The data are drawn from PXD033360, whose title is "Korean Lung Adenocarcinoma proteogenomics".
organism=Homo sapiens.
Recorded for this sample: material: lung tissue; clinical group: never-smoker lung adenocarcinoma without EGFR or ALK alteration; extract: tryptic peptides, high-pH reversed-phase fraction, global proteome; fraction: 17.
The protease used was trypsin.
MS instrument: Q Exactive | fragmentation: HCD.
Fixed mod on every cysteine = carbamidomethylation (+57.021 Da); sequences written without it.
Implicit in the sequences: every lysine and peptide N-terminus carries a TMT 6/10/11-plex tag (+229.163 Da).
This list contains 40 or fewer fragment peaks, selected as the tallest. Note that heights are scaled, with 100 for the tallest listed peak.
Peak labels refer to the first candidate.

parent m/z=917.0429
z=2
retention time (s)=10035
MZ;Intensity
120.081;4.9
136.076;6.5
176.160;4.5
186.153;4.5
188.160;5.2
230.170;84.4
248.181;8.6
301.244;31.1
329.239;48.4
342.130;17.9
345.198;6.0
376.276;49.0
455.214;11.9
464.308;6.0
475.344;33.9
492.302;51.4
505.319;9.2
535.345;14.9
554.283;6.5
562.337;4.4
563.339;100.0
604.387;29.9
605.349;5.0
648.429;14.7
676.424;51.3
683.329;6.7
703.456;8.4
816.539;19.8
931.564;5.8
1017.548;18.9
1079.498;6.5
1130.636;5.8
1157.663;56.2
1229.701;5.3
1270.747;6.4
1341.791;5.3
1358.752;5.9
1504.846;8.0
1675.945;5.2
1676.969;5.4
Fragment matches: 136.076 imm Y, 230.170 cleaved tag, 301.244 a1+, 329.239 b1+, 342.130 internal-PED, 376.276 y1+, 455.214 internal-LPED, 464.308 a2+, 475.344 y2+, 492.302 b2+, 535.345 a3+, 554.283 internal-PEDLV, 563.339 b3+, 604.387 y3+, 648.429 a4+, 676.424 b4+, 683.329 internal-PEDLVE, 703.456 y4+, 816.539 y5+, 931.564 y6+, 1017.548 b7+, 1130.636 b8+, 1157.663 y8+, 1229.701 b9+, 1270.747 y9+, 1341.791 y10+, 1358.752 b10+, 1504.846 y11+
Best match: VYALPEDLVEVK
Confidence: almost certain
Lower-ranked matches: none in contention
Mods: only the fixed ones
Calculated mass: 1832.0701 Da
Precursor error: +0.6 ppm
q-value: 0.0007
Protein: Plastin-3 (PLS3, P13797)
Measured neutral mass: 1832.071 Da
Stretches of unproven order: P5-E6